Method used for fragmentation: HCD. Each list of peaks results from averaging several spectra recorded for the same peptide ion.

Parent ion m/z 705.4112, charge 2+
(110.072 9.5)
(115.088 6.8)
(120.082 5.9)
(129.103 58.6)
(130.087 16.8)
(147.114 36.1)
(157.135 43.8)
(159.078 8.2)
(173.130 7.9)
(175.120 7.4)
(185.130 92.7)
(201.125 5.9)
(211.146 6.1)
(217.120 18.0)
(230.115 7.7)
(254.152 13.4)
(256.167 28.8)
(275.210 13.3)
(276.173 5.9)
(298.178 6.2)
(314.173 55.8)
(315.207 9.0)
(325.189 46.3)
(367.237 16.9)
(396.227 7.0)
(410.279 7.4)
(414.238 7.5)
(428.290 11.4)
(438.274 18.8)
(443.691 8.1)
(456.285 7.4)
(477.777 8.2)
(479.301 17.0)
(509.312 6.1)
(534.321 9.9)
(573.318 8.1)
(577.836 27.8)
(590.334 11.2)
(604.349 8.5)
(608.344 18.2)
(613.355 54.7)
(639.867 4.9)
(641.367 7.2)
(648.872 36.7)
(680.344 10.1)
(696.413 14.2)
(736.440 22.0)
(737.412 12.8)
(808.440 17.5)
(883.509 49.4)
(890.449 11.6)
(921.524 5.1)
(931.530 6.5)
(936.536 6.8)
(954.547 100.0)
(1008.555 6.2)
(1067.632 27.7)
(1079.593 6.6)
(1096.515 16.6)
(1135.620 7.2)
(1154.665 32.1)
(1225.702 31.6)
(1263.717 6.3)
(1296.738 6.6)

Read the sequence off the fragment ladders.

A neutral mass of 1408.808 Da follows from the precursor at m/z 705.4112 with charge 2+.

y ions, from the C-terminus, starting at water plus a proton (19.018):
y1 147.114: +128.096 = K
y2 275.210: +128.096 = K
y4 479.301: +204.091 = a gap, perhaps F + G
y5 608.344: +129.043 = E
y6 736.440: +128.096 = K
y7 883.509: +147.069 = F
y8 954.547: +71.038 = A
y9 1067.632: +113.085 = L/I
y10 1154.665: +87.033 = S
y11 1225.702: +71.037 = A
y12 1296.738: +71.036 = A
From the last y ion up to MH+: 113.08 = L/I

b-ion series, N-terminus onward, starting at 1.007 (a proton):
b2 185.130: +184.123 = a gap, perhaps A + L/I
b3 256.167: +71.037 = A
b5 456.285: +200.118 = a gap, perhaps L/I + S, or T + V
b? 931.530: +475.245 = a stretch that the mass alone does not identify
b? 1135.620: +204.090 = a gap, perhaps F + G
b? 1263.717: +128.097 = K
Interval from the last b ion to the full peptide (MH+ less H2O): 128.09 = K

What the steps support is LAASLAFKE{204.090}KK; they leave the rest open. Any L could be I.

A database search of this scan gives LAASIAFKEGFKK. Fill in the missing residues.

- GF: calculated 204.090, observed 204.090
The peptide's calculated mass is 1408.808 Da.

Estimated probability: 0.99
Annotation:
ion	m/z
y1	147.114
y2	275.210
y4	479.301
y5	608.344
y6	736.440
y7	883.509
y8	954.547
y8++	477.777
y9	1067.632
y9++	534.321
y10	1154.665
y10++	577.836
y11	1225.702
y11++	613.355
y12	1296.738
y12++	648.872
b2	185.130
b3	256.167
b5	456.285
b9	931.530
b11	1135.620
b12	1263.717
y1-H2O	129.103
y1-NH3	130.087
y5-H2O	590.334
y8-H2O	936.536
y11-H2O++	604.349
y12-H2O++	639.867
b4-H2O	325.189
b5-H2O	438.274
b6-H2O	509.312
a2	157.135
a5	428.290
p-H2O++	696.413
int(AS)	159.078
int(SI-CO)	173.130
int(SI)	201.125
int(AAS)	230.115
int(FK)	276.173
imm(F)	120.082